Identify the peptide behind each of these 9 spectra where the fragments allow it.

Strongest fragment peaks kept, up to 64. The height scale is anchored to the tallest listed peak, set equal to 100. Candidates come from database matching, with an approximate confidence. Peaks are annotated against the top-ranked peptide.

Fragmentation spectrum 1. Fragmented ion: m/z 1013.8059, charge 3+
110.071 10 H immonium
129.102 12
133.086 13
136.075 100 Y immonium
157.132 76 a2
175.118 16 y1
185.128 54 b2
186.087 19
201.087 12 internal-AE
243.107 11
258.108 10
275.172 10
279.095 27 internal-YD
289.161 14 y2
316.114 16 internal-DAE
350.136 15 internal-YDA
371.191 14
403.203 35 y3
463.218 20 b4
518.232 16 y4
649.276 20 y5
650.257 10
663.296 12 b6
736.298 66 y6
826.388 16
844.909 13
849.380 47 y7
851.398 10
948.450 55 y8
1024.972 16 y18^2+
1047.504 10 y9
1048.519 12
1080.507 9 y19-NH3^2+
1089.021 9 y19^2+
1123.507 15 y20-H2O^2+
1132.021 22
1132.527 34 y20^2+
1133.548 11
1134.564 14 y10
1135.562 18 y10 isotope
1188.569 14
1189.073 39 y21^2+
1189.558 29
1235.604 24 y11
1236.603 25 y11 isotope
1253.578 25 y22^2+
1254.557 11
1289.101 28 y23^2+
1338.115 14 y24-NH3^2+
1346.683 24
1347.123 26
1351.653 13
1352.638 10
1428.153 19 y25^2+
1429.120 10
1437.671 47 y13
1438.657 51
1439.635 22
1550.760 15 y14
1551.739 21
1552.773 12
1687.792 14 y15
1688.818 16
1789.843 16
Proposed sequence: ALYDAELSQMQ[Deamidated]THISDTSVVLSMDNNR
Posterior probability: 0.40
Not ruled out: ALYDAELSQ[Deamidated]MQTHISDTSVVLSMDNNR 0.05
Observed mass: 3038.396 Da

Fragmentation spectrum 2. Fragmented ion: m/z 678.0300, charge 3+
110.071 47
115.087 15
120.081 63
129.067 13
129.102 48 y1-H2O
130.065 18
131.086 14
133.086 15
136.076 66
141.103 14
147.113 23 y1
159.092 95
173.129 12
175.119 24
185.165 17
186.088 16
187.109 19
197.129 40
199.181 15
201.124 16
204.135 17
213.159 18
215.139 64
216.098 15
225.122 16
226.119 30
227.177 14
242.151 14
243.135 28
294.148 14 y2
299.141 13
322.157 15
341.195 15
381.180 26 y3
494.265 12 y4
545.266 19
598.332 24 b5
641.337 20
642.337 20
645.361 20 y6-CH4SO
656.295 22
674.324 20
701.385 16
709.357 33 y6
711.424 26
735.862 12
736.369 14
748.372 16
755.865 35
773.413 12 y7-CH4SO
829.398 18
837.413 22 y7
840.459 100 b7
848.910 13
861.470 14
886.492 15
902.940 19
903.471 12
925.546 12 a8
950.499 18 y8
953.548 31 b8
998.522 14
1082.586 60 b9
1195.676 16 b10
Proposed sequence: [Acetyl]-RTLQGLEIELQSQLSM[Oxidation]K
Posterior probability: 0.30
Not ruled out: [Acetyl]-RTIQGLEIELQSQLSM[Oxidation]K 0.30
Observed mass: 2031.068 Da

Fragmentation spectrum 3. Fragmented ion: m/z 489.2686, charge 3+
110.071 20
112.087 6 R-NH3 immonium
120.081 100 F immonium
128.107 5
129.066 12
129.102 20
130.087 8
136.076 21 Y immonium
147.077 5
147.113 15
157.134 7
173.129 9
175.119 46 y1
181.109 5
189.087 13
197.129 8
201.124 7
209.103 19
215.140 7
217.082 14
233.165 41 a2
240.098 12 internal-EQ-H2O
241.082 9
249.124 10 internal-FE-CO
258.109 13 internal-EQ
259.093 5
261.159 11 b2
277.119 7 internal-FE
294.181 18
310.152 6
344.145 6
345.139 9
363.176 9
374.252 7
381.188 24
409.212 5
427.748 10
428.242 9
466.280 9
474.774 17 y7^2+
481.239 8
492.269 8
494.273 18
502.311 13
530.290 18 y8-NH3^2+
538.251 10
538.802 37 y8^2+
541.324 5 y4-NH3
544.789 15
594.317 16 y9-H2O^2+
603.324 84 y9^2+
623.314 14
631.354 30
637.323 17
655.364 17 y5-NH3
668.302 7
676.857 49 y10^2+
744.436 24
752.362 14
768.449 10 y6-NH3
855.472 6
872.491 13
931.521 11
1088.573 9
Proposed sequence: LFEQYINNLRR
Posterior probability: 0.99
Mods: none
Molecular formula: C66H104N20O18
Cleavages seen: 5 of 10
Observed mass: 1464.784 Da
Cleavage: one end was not made by the enzyme

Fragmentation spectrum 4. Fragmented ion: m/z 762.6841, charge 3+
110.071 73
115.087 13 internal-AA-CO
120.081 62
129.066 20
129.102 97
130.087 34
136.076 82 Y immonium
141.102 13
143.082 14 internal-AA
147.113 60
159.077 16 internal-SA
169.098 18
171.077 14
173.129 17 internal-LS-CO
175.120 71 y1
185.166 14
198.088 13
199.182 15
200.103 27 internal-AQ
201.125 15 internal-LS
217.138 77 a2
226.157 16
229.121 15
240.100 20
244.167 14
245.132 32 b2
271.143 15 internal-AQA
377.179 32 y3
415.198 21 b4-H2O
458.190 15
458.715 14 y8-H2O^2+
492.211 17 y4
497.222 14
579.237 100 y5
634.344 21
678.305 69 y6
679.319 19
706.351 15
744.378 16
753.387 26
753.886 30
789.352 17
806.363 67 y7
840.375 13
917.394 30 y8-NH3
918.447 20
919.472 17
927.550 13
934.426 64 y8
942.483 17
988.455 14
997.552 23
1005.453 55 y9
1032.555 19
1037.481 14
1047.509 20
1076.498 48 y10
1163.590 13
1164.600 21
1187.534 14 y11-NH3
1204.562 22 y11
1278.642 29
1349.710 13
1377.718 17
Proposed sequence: MLSTAYEQSAQAAQQVSDS[Formyl]SR
Posterior probability: 0.45
Not ruled out: MLSTAYEQSAQAAQQVSDSS[Formyl]R 0.45
Species: Homo sapiens
Observed mass: 2285.030 Da

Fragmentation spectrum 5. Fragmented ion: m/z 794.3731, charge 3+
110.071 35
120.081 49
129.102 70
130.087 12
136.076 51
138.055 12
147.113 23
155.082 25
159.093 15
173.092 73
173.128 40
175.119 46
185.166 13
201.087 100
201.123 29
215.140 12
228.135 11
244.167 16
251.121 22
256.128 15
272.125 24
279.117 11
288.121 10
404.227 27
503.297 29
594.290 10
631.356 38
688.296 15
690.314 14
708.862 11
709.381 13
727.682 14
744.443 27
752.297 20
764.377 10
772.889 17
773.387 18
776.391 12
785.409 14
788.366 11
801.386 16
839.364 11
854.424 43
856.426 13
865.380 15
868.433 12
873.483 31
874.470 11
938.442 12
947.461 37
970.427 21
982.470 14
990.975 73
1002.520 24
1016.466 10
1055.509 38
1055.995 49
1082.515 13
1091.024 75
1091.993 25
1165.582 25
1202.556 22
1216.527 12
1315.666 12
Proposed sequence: no reliable match
Observed mass: 2380.097 Da

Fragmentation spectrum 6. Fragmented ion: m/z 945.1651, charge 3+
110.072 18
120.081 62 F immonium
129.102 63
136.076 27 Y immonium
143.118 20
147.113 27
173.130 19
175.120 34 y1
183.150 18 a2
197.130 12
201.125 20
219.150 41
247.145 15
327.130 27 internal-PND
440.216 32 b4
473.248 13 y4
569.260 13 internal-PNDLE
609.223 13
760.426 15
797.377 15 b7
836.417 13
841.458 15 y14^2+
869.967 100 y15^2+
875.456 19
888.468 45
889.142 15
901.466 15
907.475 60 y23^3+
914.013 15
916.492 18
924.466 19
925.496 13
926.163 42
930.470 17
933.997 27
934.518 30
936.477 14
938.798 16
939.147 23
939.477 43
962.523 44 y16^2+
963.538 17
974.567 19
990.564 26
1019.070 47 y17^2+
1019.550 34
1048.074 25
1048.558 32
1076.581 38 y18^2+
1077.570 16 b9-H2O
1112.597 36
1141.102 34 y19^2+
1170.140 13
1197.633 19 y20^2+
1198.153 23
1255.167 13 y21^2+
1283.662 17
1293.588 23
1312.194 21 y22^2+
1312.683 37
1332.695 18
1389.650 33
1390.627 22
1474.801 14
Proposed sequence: LPNDLEDLK[Carbamidomethyl]GYTSLSLFLQRPNSR
Posterior probability: 0.40
Observed mass: 2832.473 Da

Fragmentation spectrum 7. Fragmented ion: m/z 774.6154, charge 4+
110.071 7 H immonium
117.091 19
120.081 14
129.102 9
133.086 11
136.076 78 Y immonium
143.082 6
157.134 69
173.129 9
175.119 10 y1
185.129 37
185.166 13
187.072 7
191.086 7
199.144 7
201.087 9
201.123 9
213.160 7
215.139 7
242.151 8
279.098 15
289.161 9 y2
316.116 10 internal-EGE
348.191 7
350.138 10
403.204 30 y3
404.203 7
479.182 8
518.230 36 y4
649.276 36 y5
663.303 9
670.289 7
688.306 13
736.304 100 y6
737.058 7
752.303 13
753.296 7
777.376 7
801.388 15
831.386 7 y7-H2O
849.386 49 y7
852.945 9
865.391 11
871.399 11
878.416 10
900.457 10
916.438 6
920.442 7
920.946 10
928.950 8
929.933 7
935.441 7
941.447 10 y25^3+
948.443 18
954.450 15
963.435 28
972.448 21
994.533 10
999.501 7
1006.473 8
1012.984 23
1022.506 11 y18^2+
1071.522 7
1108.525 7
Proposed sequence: C[Carbamidomethyl]LYEGETAQIQSHISDTSIILSMDNNR
Posterior probability: 0.75
Not ruled out: [Carbamyl]-VLYDAELSQMQTHVSDTSVVLSMDNNR 0.05
Observed mass: 3094.432 Da

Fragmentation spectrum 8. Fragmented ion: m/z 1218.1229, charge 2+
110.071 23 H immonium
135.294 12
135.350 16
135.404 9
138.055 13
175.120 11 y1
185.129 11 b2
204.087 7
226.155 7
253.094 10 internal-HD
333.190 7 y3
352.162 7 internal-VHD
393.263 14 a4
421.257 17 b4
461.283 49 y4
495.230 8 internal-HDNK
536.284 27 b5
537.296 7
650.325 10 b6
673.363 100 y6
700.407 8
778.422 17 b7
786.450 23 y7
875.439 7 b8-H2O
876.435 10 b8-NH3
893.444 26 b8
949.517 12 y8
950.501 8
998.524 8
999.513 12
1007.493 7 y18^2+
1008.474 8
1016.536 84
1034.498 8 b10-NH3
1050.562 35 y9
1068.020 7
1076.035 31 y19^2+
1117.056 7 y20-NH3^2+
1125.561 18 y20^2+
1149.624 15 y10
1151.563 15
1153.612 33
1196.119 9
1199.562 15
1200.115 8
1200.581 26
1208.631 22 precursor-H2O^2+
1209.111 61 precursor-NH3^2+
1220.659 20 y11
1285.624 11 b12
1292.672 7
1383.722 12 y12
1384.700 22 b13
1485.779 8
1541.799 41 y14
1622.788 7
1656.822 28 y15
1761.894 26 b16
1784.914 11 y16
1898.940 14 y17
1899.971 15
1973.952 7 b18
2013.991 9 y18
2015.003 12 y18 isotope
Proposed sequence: AIVHDNKDGTYAVTYIPDKTGR selected as M+1
Posterior probability: 0.99
Mods: none
Molecular formula: C107H168N30O35
Cleavages seen: 17 of 21
Species: Homo sapiens
Observed mass: 2434.231 Da (M+1 peak)

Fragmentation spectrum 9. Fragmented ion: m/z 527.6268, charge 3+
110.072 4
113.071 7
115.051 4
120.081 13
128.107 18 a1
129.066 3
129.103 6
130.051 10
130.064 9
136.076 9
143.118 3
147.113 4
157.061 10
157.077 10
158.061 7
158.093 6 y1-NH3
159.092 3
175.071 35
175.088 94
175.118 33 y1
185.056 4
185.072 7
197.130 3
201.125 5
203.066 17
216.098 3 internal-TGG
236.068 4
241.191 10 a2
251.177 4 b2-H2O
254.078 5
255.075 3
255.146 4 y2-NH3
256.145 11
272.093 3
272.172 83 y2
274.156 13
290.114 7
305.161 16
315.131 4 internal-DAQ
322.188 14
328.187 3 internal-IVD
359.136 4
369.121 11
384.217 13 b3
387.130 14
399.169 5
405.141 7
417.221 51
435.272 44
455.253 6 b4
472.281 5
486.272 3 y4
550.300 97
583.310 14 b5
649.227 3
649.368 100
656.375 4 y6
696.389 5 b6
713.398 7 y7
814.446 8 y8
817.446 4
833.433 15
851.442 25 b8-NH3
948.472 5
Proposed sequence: [Acetyl]-LLDAQLATGGIVDPR
Posterior probability: 0.90
Mods: acetylation on the N-terminus
Molecular formula: C69H117N19O23
Cleavages seen: 10 of 14
Species: Homo sapiens
Observed mass: 1579.859 Da

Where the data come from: Taxonomy: Homo sapiens. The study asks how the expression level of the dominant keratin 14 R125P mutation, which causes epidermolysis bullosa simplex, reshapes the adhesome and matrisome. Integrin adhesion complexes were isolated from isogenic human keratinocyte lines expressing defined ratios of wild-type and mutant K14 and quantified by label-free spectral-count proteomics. Protease: trypsin. Mass spectrometer used: Q Exactive HF.